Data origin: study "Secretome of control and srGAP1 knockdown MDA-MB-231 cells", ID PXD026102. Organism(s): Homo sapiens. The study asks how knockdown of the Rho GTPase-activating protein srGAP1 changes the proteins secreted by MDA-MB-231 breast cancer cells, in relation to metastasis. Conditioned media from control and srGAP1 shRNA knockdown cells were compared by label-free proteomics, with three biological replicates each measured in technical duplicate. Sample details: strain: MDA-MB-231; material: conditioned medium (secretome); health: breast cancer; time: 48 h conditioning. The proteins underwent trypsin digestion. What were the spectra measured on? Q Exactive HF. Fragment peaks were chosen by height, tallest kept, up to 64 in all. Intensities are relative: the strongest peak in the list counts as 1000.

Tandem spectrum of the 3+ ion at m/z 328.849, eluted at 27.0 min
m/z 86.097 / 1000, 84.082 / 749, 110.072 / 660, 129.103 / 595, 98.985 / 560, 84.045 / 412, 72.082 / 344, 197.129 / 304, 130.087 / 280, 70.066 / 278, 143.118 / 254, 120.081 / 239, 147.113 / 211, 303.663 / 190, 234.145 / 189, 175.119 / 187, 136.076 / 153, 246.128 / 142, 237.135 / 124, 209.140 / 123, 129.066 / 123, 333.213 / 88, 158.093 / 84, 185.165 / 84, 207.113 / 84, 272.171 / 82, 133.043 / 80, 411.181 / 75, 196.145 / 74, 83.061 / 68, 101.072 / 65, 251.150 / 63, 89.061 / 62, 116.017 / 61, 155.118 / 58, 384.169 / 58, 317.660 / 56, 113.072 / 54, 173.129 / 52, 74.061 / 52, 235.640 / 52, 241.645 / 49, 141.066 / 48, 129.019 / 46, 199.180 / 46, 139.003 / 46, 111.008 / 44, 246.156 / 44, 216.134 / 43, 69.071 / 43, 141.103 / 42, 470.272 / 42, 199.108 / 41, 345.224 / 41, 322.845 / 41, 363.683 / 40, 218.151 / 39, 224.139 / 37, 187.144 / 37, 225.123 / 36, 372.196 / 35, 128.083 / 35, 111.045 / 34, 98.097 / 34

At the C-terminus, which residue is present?
Lysine [K].

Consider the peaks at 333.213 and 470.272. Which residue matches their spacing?
The difference is 137.059, which corresponds to histidine (H), residue mass 137.059.

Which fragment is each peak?
y1 (147.113); y1 2+ (74.061); y2 (234.145); y3 (333.213); y4 (470.272); y4 2+ (235.640); y6 2+ (372.196); y1-H2O (129.103); y1-NH3 (130.087); y2-H2O (216.134); y6-NH3 2+ (363.683); b2-H2O (224.139); b2-NH3 (225.123); b3-H2O (384.169); b5-H2O 2+ (317.660); a1 (101.072); p-H2O 3+ (322.845); internal C(+57.02)LH (411.181); imm. V (72.082); imm. Q-NH3 (84.045); imm. K-NH3 (84.082); imm. L/I (86.097); imm. H (110.072); imm. C(cam) (133.043)

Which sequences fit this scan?
QLC(+57.02)LHVSK, 99%

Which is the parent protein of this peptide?
Polypeptide N-acetylgalactosaminyltransferase 6 (GALNT6, Q8NCL4), residues 551 to 558.

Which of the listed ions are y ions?
y1, y2, y3, y4 and y6.